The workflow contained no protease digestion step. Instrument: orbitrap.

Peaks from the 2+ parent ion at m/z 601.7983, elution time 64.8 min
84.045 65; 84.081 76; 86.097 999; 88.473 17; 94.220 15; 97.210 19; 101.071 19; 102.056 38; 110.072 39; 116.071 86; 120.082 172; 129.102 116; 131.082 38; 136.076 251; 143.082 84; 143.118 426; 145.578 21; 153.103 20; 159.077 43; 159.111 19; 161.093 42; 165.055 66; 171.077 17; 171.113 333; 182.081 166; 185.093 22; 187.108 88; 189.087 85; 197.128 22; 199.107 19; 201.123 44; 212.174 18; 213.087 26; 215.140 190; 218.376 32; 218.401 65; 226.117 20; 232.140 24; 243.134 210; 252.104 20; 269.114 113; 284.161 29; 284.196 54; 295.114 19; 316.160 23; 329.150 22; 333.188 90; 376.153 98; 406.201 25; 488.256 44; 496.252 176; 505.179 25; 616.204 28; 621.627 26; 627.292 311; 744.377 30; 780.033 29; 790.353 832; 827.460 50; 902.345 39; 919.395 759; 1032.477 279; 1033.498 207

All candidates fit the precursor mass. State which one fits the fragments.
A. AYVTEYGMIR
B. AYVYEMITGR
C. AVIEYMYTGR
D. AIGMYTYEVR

Candidate C.

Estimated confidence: 99%
Peak identities: 232.14: y2; 333.19: y3; 496.25: y4; 627.29: y5; 790.35: y6; 919.40: y7; 1032.48: y8; 171.11: b2; 284.20: b3; 316.16: y3-17; 153.10: b2-18; 143.12: a2; 131.08: internal-TG-28; 159.08: internal-TG; 215.14: internal-IE-28; 243.13: internal-IE; 84.05: imm. E-18; 86.10: imm. L/I; 102.06: imm. E; 136.08: imm. Y